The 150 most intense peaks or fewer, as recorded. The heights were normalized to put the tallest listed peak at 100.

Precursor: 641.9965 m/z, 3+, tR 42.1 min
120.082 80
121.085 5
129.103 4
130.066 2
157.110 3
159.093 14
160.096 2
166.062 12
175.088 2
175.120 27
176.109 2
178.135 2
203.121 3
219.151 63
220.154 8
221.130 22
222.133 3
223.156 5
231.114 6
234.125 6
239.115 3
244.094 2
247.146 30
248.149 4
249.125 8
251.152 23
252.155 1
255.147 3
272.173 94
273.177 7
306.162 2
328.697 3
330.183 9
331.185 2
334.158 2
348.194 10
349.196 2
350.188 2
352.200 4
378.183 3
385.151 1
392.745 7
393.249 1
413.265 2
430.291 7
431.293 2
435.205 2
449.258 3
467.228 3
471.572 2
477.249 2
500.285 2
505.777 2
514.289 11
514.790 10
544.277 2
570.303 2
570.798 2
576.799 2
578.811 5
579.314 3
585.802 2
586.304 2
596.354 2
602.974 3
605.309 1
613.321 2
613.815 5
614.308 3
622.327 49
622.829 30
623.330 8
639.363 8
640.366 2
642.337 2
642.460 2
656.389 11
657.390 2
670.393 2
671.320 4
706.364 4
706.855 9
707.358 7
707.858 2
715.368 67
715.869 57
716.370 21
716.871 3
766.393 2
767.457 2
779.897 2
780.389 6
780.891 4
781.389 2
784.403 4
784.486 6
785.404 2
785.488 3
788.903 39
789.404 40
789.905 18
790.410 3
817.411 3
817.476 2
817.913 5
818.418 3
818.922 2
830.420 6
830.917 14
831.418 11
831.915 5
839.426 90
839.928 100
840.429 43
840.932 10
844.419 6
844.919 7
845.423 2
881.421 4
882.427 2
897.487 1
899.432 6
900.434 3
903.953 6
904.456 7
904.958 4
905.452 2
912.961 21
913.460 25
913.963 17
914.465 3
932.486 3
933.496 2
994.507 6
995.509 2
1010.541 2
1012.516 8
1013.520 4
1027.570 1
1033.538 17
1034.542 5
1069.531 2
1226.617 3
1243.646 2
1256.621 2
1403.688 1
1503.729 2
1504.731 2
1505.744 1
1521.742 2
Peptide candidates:
1. VFTFWSENEKPEVRR (0.99)
Modified residues: none
Formula: C88H130N24O25
Calculated mass: 1922.9639 Da
Intensity explained: 78%
Cleavages seen: 11 of 14
Protein match: Sequestosome-1-like isoform X1 (LOC113496361, A0A7E5VT66)
Residues the ladder does not order: N8-E9, P11-E12, V13-R14
Fragment ions:
y13²⁺+i 839.928
y13²⁺ 839.426
immonium F 120.082
y11²⁺ 715.368
a2 219.151
y11²⁺+i 715.869
y10²⁺ 622.327
y13²⁺+2i 840.429
y12²⁺+i 789.404
y12²⁺ 788.903
b2 247.146
y10²⁺+i 622.829
y1 175.120
y14²⁺+i 913.460
internal FT-CO 221.130
y14²⁺ 912.961
y11²⁺+2i 716.370
y12²⁺+2i 789.905
y14²⁺+2i 913.963
immonium W 159.093
y13-NH3²⁺ 830.917
y13-NH3²⁺+i 831.418
y5 656.389
y8²⁺ 514.289
y13²⁺+3i 840.932
y8²⁺+i 514.790
b3 348.194
y11-NH3²⁺ 706.855
b3-H2O 330.183
a2+i 220.154
internal FT 249.125
y10²⁺+2i 623.330
y5-NH3 639.363
y3 430.291
y14-H2O²⁺+i 904.456
y6²⁺ 392.745
y11-NH3²⁺+i 707.358
y13-H2O²⁺ 830.420
y6 784.486
y14-H2O²⁺ 903.953
internal FT-H2O 231.114
y12-NH3²⁺ 780.389
y13-NH3²⁺+2i 831.915
y9²⁺ 578.811
immonium F+i 121.085
y10-NH3²⁺ 613.815
y14-H2O²⁺+2i 904.958
y11-H2O²⁺ 706.364
y12-NH3²⁺+i 780.891
b2+i 248.149
y12²⁺+3i 790.410
y11²⁺+3i 716.871
y10-NH3 1226.617
y5²⁺ 328.697
y6+i 785.488
y14²⁺+3i 914.465
internal FT-CO+i 222.133
y1-H2O 157.110
y9²⁺+i 579.314
y5-NH3+i 640.366
y5+i 657.390
y11-NH3²⁺+2i 707.858
internal FW-CO 306.162
y6-NH3 767.457
b4-H2O 477.249
y12-H2O²⁺ 779.897
y8-NH3²⁺ 505.777
internal TFW 435.205
internal FW 334.158
internal EN 244.094
b3+i 349.196
y9-NH3²⁺ 570.303
y12-NH3²⁺+2i 781.389
y8-NH3 1010.541
y3-NH3 413.265
y3+i 431.293
y14-H2O²⁺+3i 905.452
y10-H2O²⁺ 613.321
y10 1243.646
b3-H2O+i 331.185
immonium W+i 160.096
y8 1027.570
y6²⁺+i 393.249

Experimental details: Material from Trichoplusia ni was analysed. Sample details: strain: High Five cells; material: purified recombinant human UBR4/KCMF1/CALM1 complex with copurified insect proteins; extract: HisTrap affinity and size-exclusion purification. The proteins underwent trypsin digestion. Instrument used: Orbitrap Exploris 480. Fragmentation used: HCD.